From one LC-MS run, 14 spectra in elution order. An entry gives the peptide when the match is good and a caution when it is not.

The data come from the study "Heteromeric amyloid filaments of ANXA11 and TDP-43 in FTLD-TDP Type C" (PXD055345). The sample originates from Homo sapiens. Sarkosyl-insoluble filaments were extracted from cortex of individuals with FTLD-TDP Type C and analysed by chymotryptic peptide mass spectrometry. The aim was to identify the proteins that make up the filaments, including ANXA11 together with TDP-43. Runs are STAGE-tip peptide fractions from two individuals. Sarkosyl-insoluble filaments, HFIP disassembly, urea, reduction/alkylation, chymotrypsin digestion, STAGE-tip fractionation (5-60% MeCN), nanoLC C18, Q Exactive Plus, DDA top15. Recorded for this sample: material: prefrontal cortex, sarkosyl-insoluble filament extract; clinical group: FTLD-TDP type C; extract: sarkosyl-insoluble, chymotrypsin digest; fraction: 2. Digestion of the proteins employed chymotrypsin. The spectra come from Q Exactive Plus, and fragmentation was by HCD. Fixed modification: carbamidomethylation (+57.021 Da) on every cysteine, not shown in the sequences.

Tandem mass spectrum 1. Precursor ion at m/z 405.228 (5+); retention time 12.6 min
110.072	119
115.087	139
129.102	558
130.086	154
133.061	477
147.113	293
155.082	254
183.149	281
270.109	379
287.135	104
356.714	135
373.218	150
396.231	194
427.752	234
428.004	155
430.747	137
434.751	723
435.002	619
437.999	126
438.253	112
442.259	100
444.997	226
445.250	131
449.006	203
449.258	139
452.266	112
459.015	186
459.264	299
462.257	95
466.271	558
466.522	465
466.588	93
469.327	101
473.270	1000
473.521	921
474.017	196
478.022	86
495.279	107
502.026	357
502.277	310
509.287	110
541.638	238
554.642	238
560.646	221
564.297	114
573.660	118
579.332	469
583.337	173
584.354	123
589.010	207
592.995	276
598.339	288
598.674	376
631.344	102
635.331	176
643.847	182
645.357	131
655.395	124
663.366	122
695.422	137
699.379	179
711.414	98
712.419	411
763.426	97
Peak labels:
133.061,y1 +N
287.135,y3 +PG
469.327,b4
695.422,b6 +PE
635.331,b11^2
699.379,b12^2 +K
466.588,b12^3
763.426,b13^2 +K
509.287,b13^3
541.638,b14^3 +P
579.332,b15^3 +L
270.109,y3-NH3
Best match: IARKPEDRSSEKKPLPGN
Reliability: 90%
Close rivals: nothing close

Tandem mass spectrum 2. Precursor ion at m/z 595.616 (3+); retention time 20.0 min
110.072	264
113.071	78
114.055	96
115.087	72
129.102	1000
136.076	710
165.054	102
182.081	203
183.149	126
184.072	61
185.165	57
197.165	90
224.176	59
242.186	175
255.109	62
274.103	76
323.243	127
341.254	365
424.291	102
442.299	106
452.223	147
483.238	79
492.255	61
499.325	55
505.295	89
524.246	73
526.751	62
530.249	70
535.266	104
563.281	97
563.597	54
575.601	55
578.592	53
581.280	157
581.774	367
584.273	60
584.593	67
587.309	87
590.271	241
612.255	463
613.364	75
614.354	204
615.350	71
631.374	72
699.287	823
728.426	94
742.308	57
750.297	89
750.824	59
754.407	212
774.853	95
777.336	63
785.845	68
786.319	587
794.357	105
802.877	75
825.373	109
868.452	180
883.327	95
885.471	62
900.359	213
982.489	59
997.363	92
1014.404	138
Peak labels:
182.081,y1 +Y
452.223,y3 +RN
612.255,y4 +C
699.287,y5 +S
786.319,y6 +S
900.359,y7 +N
1014.404,y8 +N
242.186,b2 +KL
341.254,b3 +V
442.299,b4 +T
499.325,b5 +G
614.354,b6 +D
885.471,b8 +R[Deamidated]N
883.327,y7-NH3
224.176,b2-H2O
323.243,b3-H2O
424.291,b4-H2O
754.407,b7-NH3
868.452,b8-NH3
982.489,b9-NH3
535.266,b10-NH3^2
274.103,int TGD
136.076,immonium Y
Best match: KLVTGDR[Deamidated]NNSSCRNY
Reliability: 90%
Close rivals: nothing close

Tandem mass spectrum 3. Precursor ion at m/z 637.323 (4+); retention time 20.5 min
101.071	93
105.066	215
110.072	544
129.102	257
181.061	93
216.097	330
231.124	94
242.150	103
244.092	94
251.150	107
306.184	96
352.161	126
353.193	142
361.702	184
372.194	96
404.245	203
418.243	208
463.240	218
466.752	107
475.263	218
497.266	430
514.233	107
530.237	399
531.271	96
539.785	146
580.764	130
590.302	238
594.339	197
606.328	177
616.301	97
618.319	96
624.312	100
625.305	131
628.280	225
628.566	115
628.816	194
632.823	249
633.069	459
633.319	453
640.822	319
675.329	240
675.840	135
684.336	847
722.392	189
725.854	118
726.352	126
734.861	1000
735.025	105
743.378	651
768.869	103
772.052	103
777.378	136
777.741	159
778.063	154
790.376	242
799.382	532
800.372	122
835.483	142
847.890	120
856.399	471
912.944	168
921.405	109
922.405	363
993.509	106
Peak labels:
606.328,y5
743.378,y6 +H
372.194,y6^2
993.509,y8 +HI
497.266,y8^2
640.822,y11^2 +TAN[Deamidated]
734.861,y13^2 +TS
799.382,y14^2 +E
856.399,y15^2 +N
912.944,y16^2 +L
735.025,y19^3 +HLQ
777.741,y20^3 +K
216.097,b2 +SQ
594.339,b5 +KHL
722.392,b6 +Q
361.702,b6^2
835.483,b7 +L
418.243,b7^2
475.263,b8^2 +N
539.785,b9^2 +E
590.302,b10^2 +T
684.336,b12^2 +ST
777.378,b14^2 +AN[Deamidated]
726.352,y6-NH3
675.329,y12-H2O^2
725.854,y13-H2O^2
790.376,y14-H2O^2
847.890,y15-NH3^2
463.240,b4-H2O
353.193,b6-NH3^2
466.752,b8-NH3^2
531.271,b9-NH3^2
625.305,b11-NH3^2
675.840,b12-NH3^2
768.869,b14-NH3^2
632.823,precursor-H2O^4
633.069,precursor-NH3^4
242.150,int LQ
244.092,int NE
251.150,int HL
101.071,immonium Q
110.072,immonium H
633.319,precursor-NH3^4 isotope
Best match: SQKHLQLNETSTAN[Deamidated]HIHSRKDT
Reliability: 95%
Close rivals: nothing close

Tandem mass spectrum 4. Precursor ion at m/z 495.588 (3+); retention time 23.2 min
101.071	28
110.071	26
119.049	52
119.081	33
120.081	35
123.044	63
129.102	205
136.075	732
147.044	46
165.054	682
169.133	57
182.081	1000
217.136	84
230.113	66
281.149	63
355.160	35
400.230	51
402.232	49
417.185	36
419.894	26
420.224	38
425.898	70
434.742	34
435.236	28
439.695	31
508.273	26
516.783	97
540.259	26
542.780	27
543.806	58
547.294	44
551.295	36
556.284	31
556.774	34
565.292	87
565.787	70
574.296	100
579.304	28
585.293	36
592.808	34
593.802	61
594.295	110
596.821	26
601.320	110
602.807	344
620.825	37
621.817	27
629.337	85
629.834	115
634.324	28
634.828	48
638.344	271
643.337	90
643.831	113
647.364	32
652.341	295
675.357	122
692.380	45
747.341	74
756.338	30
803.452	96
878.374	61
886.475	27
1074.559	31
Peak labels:
182.081,y1 +Y
281.149,y2 +V
400.230,b3 +KRD
547.294,b4 +F
675.357,b6 +GA
803.452,b7 +K
402.232,b7^2
516.783,b9^2 +TQ
574.296,b10^2 +N[Deamidated]
602.807,b11^2 +G
652.341,b12^2 +V
508.273,b9-NH3^2
565.292,b10-H2O^2
565.787,b10-NH3^2
593.802,b11-H2O^2
594.295,b11-NH3^2
643.337,b12-H2O^2
643.831,b12-NH3^2
647.364,a6
230.113,int TQ
101.071,immonium Q
120.081,immonium F
136.075,immonium Y
Best match: KRDFGAKTQN[Deamidated]GVY
Reliability: 98%
Close rivals: nothing close

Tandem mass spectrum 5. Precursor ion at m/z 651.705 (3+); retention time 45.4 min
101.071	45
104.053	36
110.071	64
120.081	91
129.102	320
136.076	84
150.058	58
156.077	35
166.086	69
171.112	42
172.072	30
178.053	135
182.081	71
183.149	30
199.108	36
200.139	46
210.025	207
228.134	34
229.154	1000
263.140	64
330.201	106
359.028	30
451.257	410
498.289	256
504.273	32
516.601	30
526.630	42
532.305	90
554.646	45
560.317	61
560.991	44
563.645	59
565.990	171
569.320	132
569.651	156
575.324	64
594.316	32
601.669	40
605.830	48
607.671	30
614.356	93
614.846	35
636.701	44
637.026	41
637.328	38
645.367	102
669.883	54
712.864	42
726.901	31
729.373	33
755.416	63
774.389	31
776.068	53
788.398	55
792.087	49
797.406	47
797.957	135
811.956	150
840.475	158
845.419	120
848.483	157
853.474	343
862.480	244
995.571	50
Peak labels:
229.154,y2 +PL
330.201,y3 +T
995.571,b9
498.289,b9^2
605.830,b12^2 +SAG
669.883,b13^2 +K
726.901,b14^2 +N
755.416,b15^2 +G
811.956,b16^2 +L
862.480,b17^2 +T
853.474,y9-NH3
645.367,precursor-H2O^3
101.071,immonium Q
Best match: LLQRRAAADSAGKNGLTPL selected as M+1
Reliability: 90%
Close rivals: nothing close

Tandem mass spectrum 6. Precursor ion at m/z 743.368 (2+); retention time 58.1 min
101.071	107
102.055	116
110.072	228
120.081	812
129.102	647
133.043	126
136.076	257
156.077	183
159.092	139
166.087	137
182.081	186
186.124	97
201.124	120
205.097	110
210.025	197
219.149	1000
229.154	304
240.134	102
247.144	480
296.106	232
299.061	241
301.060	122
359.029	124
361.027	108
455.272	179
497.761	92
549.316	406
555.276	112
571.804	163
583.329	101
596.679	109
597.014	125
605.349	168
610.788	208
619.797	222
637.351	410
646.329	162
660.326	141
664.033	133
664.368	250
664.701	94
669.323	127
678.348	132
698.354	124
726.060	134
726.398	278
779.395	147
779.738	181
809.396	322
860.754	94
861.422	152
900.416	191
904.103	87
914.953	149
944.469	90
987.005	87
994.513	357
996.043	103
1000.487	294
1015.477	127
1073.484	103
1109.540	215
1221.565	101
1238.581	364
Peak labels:
166.087,y1 +F
549.316,y4 +RQV
678.348,y5 +E
809.396,y6 +M
994.513,y8 +GK
497.761,y8^2
1109.540,y9 +D
555.276,y9^2
1238.581,y10 +E
619.797,y10^2
669.323,y11^2 +V
247.144,b2 +FV
610.788,b10^2
660.326,b11^2 +V
1221.565,y10-NH3
219.149,a2
101.071,immonium Q
102.055,immonium E
120.081,immonium F
Best match: FVEDGKMERQVF selected as M+1
Reliability: 99%
Close rivals: nothing close

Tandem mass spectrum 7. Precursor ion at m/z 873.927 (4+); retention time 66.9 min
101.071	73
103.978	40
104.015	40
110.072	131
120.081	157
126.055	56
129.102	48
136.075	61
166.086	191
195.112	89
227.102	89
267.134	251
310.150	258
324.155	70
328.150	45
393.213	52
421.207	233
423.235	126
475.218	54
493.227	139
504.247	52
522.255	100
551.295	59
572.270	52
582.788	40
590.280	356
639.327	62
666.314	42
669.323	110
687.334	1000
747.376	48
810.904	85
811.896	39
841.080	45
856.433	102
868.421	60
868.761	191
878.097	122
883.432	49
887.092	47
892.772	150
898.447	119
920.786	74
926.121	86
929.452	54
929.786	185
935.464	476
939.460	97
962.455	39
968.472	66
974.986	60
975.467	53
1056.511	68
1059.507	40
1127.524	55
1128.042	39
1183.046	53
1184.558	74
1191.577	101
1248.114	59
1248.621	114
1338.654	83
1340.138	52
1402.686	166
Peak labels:
166.086,y1 +F
267.134,y2 +T
493.227,y4 +PE
590.280,y5 +P
687.334,y6 +P
310.150,b3 +TAH
423.235,b4 +L
551.295,b5 +Q
666.314,b6 +D
582.788,b10^2
639.327,b11^2 +L
810.904,b14^2 +TNQ
939.460,b16^2 +QE
974.986,b17^2 +A
1338.654,b23^2
892.772,b23^3
1402.686,b24^2 +Q
935.464,b24^3
475.218,y4-H2O
572.270,y5-H2O
669.323,y6-H2O
747.376,b7-H2O
1059.507,b19-NH3^2
195.112,int PP
227.102,int PE
324.155,int PPE
328.150,int PET
421.207,int PPPE
522.255,int PPPET
101.071,immonium Q
110.072,immonium H
120.081,immonium F
Best match: TAHLQDVNRELTNQQEASVERQQQPPPETF selected as M+2
Reliability: 95%
Close rivals: nothing close

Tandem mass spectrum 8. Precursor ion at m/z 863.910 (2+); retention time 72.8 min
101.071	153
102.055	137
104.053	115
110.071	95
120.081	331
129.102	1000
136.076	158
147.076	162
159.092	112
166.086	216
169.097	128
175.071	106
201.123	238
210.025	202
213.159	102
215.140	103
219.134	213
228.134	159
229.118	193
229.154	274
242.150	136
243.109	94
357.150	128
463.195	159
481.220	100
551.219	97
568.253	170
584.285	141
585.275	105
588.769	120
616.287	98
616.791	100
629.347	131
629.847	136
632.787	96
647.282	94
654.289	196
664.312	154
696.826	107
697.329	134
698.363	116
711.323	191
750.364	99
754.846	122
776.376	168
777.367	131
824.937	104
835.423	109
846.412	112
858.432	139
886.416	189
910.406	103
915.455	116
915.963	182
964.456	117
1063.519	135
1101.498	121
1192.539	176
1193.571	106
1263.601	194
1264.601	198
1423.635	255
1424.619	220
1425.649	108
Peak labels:
219.134,y2 +SL
835.423,y7
1423.635,y12
175.071,b2 +SS
463.195,b4 +KC
588.769,b10^2
654.289,b11^2 +M
201.123,y2-H2O
147.076,a2
102.055,immonium E
104.053,immonium M
Best match: SSKCAEIDREMISSL selected as M+1
Reliability: 99%
Close rivals: nothing close

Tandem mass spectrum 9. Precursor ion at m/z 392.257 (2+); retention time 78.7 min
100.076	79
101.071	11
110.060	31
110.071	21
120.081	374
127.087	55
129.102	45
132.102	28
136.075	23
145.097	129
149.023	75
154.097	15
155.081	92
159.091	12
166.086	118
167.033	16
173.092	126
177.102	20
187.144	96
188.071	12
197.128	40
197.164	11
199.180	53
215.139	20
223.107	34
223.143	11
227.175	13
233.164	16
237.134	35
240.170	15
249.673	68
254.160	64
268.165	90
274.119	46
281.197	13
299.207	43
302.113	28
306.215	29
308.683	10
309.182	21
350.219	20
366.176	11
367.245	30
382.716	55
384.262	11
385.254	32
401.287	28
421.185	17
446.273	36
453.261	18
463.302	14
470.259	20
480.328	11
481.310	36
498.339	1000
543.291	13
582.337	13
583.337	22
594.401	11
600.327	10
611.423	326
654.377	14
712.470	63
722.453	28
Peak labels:
132.102,y1 +L
401.287,y3 +RL
498.339,y4 +P
249.673,y4^2
611.423,y5 +L
306.215,y5^2
712.470,y6 +T
173.092,b2 +AT
227.175,y2-H2O
384.262,y3-NH3
480.328,y4-H2O
481.310,y4-NH3
594.401,y5-NH3
155.081,b2-H2O
268.165,b3-H2O
145.097,a2
187.144,int TL-CO
197.128,int TL-H2O
215.139,int TL
254.160,int PR
367.245,int LPR
Best match: ATLPRLL
Reliability: 99%
Close rivals: nothing close

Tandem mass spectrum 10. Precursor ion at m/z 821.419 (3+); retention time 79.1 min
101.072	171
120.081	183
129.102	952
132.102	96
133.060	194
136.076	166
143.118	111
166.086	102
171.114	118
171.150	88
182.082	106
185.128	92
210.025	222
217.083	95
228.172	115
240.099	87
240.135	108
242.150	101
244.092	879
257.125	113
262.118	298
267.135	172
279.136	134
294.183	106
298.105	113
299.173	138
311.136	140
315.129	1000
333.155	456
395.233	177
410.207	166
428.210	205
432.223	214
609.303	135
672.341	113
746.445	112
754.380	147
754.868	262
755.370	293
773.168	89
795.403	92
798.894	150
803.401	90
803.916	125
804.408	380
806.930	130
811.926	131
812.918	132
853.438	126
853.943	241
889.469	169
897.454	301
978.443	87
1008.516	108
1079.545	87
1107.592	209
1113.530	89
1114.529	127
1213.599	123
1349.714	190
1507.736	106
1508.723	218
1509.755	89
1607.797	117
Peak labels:
166.086,y1 +F
267.135,y2 +T
395.233,y3 +K
1507.736,y14
754.380,y14^2
803.916,y15^2 +V
853.438,y16^2 +V
244.092,b2 +DQ
315.129,b3 +A
428.210,b4 +L
755.370,b7 +QQA
795.403,y15-NH3^2
1008.516,y19-NH3^2
298.105,b3-NH3
410.207,b4-H2O
299.173,int QAV
101.072,immonium Q
120.081,immonium F
853.943,y16^2 isotope
Best match: DQALQQAVVDDDANNAKAVVKTF selected as M+2
Reliability: 80%
Close rivals: nothing close

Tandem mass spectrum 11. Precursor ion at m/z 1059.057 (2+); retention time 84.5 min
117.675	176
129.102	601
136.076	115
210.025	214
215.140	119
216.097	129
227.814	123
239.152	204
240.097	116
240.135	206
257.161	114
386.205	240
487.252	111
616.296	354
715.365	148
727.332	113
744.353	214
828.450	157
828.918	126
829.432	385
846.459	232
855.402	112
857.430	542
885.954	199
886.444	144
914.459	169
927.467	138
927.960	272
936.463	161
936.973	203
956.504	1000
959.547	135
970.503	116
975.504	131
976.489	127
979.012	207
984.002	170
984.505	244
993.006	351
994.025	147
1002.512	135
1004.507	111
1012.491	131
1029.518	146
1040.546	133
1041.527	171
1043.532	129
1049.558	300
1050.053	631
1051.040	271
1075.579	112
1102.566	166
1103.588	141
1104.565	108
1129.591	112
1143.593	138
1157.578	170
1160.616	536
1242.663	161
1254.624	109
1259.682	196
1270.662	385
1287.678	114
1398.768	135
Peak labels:
846.459,y7
959.547,y8 +L
1160.616,y10 +SN
1259.682,y11 +V
257.161,b2 +KQ
386.205,b3 +E
487.252,b4 +T
616.296,b5 +E
744.353,b6 +Q
857.430,b7 +L
956.504,b8 +V
1043.532,b9 +S
1157.578,b10 +N
1270.662,b11 +L
1398.768,b12 +K
828.918,b14^2 +EE
885.954,b15^2 +N
936.463,b16^2 +T
993.006,b17^2 +L
828.450,y7-H2O
829.432,y7-NH3
1143.593,y10-NH3
1242.663,y11-NH3
239.152,b2-H2O
240.135,b2-NH3
727.332,b6-NH3
927.467,b16-H2O^2
927.960,b16-NH3^2
984.002,b17-H2O^2
984.505,b17-NH3^2
1129.591,a10
1049.558,precursor-H2O^2
1050.053,precursor-NH3^2
215.140,int TL
216.097,int NT
Best match: KQETEQLVSNLKEENTLL selected as M+1
Reliability: 99%
Close rivals: nothing close

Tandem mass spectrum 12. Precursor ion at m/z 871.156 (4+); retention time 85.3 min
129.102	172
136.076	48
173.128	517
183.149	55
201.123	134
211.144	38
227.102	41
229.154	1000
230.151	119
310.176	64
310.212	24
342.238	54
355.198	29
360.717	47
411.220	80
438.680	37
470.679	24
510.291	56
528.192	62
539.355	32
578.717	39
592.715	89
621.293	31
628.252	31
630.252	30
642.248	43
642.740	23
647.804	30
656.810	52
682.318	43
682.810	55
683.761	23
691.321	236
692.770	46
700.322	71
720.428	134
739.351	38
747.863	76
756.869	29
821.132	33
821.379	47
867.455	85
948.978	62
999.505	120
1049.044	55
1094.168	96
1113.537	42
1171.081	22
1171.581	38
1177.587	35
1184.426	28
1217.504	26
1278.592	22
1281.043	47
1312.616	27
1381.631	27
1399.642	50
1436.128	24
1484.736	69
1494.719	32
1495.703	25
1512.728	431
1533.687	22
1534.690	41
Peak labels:
310.176,y2 +KY
411.220,y3 +T
510.291,y4 +V
720.428,y6 +PI
360.717,y6^2
867.455,y15^2
948.978,y16^2 +Y
999.505,y17^2 +T
1049.044,y18^2 +V
1171.081,y20^2 +DE
1094.168,y27^3
201.123,b2 +SL
628.252,b10^2
692.770,b11^2 +E
683.761,b11-H2O^2
173.128,a2
310.212,int PIV
355.198,int PEK
539.355,int PIVTK
630.252,int PEKCD
136.076,immonium Y
1171.581,y20^2 isotope
Best match: SLPEKCDYM[Oxidation]DEVTYGELEKEEAQPIVTKY selected as M+1
Reliability: 90%
Close rivals: nothing close

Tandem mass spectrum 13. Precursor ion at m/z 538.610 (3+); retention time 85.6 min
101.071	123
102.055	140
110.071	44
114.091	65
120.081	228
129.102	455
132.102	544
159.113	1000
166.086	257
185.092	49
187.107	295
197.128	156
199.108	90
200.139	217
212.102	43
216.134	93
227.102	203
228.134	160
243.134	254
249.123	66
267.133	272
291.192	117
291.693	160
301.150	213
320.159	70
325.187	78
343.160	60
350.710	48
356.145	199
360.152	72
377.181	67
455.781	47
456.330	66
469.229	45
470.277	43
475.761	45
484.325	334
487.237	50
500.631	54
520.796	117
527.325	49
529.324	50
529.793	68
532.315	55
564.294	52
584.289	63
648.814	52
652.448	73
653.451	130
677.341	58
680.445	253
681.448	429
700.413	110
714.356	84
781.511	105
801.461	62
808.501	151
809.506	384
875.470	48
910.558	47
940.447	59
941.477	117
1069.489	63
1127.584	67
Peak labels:
132.102,y1 +L
487.237,y4 +PEE
714.356,y12^2
187.107,b2 +SV
301.150,b3 +N
1127.584,b10
564.294,b10^2
677.341,b12^2 +PE
114.091,y1-H2O
243.134,y2-H2O
469.229,y4-H2O
875.470,b8-H2O
159.113,a2
343.160,int NLD
356.145,int PEE
102.055,immonium E
110.071,immonium H
120.081,immonium F
Best match: SVNLDVKHFSPEEL
Reliability: 90%
Close rivals: nothing close

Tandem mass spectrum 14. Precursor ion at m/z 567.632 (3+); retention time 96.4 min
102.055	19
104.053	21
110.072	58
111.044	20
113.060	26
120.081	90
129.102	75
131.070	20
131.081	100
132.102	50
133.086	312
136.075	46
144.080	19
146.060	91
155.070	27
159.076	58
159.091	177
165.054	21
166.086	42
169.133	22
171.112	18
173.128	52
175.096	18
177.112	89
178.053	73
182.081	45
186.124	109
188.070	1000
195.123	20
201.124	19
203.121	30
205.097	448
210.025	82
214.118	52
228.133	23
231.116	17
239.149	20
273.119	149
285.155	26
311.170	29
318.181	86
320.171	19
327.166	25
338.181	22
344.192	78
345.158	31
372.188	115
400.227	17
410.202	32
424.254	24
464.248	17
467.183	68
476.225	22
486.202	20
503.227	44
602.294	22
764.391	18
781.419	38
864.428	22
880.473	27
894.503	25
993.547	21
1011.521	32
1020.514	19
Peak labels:
205.097,y1 +W
318.181,y2 +L
159.076,b2 +SA
273.119,b3 +N
372.188,b4 +V
503.227,b5 +M
602.294,b6 +V
781.419,y7-NH3
486.202,b5-NH3
131.081,a2
344.192,a4
285.155,int ANV
311.170,int PVN
345.158,int NVM
424.254,int PVNL
104.053,immonium M
159.091,immonium W
Best match: SANVMVDGKPVNLGLW selected as M+1
Reliability: 85%
Close rivals: SANVMVDGKPVN[Deamidated]LGLW (confidence 5%)
Deamidation and a 13C precursor both add about 1 Da.